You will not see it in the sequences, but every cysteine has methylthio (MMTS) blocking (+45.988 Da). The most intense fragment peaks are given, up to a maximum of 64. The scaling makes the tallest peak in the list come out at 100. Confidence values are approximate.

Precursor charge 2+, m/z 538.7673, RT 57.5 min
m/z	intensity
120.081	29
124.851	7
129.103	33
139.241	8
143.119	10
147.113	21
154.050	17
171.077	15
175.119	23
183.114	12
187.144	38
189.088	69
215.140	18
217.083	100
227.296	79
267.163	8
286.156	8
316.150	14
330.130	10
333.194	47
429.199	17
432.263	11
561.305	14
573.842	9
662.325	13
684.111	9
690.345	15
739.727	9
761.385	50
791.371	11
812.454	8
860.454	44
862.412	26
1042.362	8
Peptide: SEVAEEVWK (prob. 99%)
Mods: none; Matched intensity: 56%; Bond coverage: 7 of 8; Source protein: RNI-like superfamily protein (MFC19.17, Q9FHI6); Species: Arabidopsis thaliana; Precursor neutral mass: 1075.520 Da; Order taken from the database: S1-E2
Annotated peaks: 129.10: y1-H2O; 147.11: y1; 189.09: a2; 217.08: b2; 286.16: internal-VW; 316.15: b3; 330.13: internal-AEE; 333.19: y2; 429.20: internal-EVAE; 432.26: y3; 561.31: y4; 690.35: y5; 761.39: y6; 860.45: y7

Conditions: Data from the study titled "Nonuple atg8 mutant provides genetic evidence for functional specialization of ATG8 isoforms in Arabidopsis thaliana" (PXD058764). The sample was obtained from Arabidopsis thaliana. Sample details: strain: Col-0; material: seedlings, 7-day-old; extract: streptavidin pull-down of biotinylated proteins, on-bead trypsin digest. The proteins had been digested by trypsin. Spectra were acquired by HCD fragmentation; the instrument was Orbitrap Exploris 480.